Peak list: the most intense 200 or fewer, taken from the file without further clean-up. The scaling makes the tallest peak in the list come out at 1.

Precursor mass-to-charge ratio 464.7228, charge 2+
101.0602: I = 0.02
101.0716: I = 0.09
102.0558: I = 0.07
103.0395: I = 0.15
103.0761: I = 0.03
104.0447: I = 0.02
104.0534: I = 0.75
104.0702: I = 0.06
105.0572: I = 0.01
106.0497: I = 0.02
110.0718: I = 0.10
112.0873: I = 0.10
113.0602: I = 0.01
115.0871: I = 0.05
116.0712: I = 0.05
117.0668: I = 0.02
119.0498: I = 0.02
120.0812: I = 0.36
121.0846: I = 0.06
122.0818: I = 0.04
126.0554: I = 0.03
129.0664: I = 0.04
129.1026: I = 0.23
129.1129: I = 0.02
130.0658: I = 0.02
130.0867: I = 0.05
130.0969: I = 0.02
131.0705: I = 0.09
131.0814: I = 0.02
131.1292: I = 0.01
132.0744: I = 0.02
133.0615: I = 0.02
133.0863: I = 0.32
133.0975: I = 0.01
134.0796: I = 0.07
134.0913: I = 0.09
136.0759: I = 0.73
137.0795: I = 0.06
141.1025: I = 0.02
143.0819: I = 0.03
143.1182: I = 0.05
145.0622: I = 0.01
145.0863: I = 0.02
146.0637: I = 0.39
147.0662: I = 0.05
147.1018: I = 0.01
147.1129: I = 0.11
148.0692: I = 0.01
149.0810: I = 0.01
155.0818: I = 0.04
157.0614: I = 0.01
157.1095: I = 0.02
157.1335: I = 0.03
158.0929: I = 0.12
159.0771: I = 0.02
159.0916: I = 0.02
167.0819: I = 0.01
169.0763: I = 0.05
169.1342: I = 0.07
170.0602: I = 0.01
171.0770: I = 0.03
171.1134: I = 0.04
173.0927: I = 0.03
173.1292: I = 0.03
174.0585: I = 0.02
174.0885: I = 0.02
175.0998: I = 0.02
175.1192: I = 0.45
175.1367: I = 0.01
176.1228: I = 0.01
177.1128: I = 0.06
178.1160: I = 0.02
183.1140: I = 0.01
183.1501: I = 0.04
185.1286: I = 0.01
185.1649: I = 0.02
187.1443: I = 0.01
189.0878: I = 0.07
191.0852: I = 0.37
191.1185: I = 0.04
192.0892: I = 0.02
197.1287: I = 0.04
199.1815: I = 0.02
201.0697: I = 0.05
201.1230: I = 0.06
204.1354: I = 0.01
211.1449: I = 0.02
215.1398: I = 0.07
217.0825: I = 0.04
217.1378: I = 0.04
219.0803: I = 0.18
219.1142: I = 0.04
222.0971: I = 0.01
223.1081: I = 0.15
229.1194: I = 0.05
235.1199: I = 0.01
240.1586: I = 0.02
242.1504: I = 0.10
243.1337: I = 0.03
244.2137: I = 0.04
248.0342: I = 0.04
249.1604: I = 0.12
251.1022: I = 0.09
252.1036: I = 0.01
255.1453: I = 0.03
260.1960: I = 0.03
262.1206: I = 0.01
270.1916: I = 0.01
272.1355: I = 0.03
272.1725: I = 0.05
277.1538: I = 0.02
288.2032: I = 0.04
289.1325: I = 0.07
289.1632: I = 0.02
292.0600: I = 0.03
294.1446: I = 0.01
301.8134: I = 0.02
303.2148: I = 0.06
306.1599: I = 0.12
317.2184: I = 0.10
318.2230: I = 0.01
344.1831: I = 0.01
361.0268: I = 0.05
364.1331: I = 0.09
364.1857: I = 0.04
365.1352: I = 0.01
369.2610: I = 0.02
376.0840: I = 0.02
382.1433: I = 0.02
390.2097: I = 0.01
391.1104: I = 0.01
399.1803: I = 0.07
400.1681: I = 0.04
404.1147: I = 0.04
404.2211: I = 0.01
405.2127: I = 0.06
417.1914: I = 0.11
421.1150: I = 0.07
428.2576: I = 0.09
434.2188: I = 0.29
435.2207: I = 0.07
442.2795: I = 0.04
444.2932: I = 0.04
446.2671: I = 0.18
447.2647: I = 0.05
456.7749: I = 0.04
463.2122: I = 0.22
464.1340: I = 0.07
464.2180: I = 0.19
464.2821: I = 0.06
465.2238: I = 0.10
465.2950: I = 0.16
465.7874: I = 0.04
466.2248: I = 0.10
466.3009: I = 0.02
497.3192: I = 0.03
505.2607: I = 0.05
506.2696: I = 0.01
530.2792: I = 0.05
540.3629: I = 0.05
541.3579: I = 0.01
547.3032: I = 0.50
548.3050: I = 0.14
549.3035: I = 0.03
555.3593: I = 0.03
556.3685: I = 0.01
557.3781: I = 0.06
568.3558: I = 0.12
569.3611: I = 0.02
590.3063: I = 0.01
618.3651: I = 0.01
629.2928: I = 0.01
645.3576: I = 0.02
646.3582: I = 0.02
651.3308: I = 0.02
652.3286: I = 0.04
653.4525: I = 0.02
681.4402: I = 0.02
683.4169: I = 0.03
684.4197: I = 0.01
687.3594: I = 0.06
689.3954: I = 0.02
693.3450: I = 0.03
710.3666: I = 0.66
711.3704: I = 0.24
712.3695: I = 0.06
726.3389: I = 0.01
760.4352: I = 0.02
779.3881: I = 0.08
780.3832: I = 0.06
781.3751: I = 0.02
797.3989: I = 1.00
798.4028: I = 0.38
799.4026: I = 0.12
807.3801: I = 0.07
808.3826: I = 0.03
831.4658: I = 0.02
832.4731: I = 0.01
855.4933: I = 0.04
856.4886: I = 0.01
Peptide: MSYLQMR
Match confidence: confident
Mods: none; Elemental formula: C39H65N11O11S2; Intensity explained: 51%; Bonds covered: 6 of 6; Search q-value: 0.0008; Observed mass: 927.431 Da; Residues whose order the peaks leave open: none
Annotated peaks:
m/z 175.1192: y_1
m/z 306.1599: y_2
m/z 434.2188: y_3
m/z 547.3032: y_4
m/z 710.3666: y_5
m/z 797.3989: y_6
m/z 219.0803: b_2
m/z 382.1433: b_3
m/z 157.1095: y_1-H2O
m/z 158.0929: y_1-NH3
m/z 289.1325: y_2-NH3
m/z 417.1914: y_3-NH3
m/z 530.2792: y_4-NH3
m/z 693.3450: y_5-NH3
m/z 779.3881: y_6-H2O
m/z 201.0697: b_2-H2O
m/z 364.1331: b_3-H2O
m/z 191.0852: a_2
m/z 223.1081: int SY-CO
m/z 242.1504: int LQ
m/z 249.1604: int YL-CO
m/z 251.1022: int SY
m/z 277.1538: int YL
m/z 364.1857: int SYL
m/z 405.2127: int YLQ
m/z 101.0716: imm. Q
m/z 104.0534: imm. M
m/z 112.0873: imm. R-NH3
m/z 129.1129: imm. R
m/z 136.0759: imm. Y
m/z 105.0572: imm. M 13C
m/z 137.0795: imm. Y 13C
m/z 176.1228: y_1 13C
m/z 192.0892: a_2 13C
m/z 252.1036: int SY 13C
m/z 365.1352: b_3-H2O 13C
m/z 435.2207: y_3 13C
m/z 548.3050: y_4 13C
m/z 549.3035: y_4 13C2
m/z 711.3704: y_5 13C
m/z 712.3695: y_5 13C2
m/z 798.4028: y_6 13C
m/z 799.4026: y_6 13C2

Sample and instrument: Species in the dataset: Homo sapiens and Mus musculus. The protease used was trypsin. Fragmentation was carried out by HCD.